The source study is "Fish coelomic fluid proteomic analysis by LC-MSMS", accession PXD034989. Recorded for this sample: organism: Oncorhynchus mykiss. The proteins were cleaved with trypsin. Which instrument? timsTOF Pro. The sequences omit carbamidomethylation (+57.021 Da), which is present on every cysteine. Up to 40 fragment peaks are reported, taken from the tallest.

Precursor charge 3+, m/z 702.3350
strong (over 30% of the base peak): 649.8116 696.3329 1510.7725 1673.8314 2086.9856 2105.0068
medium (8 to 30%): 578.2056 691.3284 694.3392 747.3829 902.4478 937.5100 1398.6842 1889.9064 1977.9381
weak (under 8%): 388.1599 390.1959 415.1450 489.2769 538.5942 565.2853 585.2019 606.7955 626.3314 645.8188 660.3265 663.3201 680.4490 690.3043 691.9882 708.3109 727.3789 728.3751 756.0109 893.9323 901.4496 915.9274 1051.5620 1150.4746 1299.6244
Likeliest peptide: QSSEYLVSCNPLTHVNEK (confidence 99%)
Formula: C89H141N25O32S; Explained intensity: 58%; Bonds covered: 10 of 17; Observed mass: 2103.983 Da
Fragment assignments:
y3: 390.1959
y5: 626.3314
y6: 727.3789
y8: 937.5100
y9: 1051.5620
y11²⁺: 649.8116
y13: 1510.7725
y14: 1673.8314
y16: 1889.9064
b6: 708.3109
y13-NH3²⁺: 747.3829
b4-NH3: 415.1450
b5-NH3: 578.2056
b6-H2O: 690.3043
b10-H2O: 1150.4746
prec-H2O³⁺: 696.3329
prec: 2105.0068